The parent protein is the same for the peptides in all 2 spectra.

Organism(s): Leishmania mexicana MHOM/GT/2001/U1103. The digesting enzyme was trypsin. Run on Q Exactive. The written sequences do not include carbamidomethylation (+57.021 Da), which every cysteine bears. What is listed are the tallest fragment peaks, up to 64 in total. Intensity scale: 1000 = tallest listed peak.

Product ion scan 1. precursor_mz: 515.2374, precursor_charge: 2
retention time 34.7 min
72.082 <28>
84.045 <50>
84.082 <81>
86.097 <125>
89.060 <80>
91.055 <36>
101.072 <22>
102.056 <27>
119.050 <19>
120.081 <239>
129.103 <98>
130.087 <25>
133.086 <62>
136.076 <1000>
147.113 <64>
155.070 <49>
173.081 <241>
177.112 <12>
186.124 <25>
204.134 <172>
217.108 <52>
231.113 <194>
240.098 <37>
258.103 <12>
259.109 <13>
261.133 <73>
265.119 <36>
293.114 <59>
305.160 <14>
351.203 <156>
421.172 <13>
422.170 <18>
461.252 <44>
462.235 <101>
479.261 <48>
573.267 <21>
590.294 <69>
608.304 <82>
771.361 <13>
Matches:
- (-17.03)-QFYEQFGK: very strong
Assignments:
147.11	y1
204.13	y2
351.20	y3
479.26	y4
608.30	y5
771.36	y6
259.11	b2
422.17	b3
129.10	y1-H2O
130.09	y1-NH3
186.12	y2-H2O
461.25	y4-H2O
462.24	y4-NH3
590.29	y5-H2O
84.05	a1
231.11	a2
265.12	internal YE-CO
293.11	internal YE
421.17	internal YEQ
84.08	immonium K-NH3
101.07	immonium Q
102.06	immonium E
120.08	immonium F
136.08	immonium Y

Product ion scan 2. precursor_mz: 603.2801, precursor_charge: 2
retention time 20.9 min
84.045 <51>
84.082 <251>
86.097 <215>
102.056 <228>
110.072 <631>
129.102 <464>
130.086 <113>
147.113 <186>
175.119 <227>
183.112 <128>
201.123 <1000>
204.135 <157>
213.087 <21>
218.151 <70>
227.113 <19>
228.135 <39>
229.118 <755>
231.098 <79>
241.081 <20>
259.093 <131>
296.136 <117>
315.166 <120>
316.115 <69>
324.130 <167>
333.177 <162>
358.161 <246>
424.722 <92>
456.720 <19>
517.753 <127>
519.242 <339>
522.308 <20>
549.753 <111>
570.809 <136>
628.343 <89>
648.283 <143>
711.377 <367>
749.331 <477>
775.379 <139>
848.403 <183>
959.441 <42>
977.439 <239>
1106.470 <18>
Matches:
- VEEVTEGEEGK: very strong
Assignments:
147.11	y1
204.14	y2
333.18	y3
519.24	y5
648.28	y6
749.33	y7
848.40	y8
977.44	y9
229.12	b2
358.16	b3
129.10	y1-H2O
130.09	y1-NH3
315.17	y3-H2O
959.44	y9-H2O
201.12	a2
213.09	internal TE-H2O
231.10	internal TE
241.08	internal EE-H2O
259.09	internal EE
316.12	internal EGE
84.05	immonium E-H2O
84.08	immonium K-NH3
102.06	immonium E

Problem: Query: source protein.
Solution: Heat shock protein 83-1 (LMXM_32_0312, E9B3L2).

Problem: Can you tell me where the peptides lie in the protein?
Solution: VEEVTEGEEGK (235-245), QFYEQFGK (408-415).

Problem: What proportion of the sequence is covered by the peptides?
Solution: 3% of the sequence (19 out of 701 residues).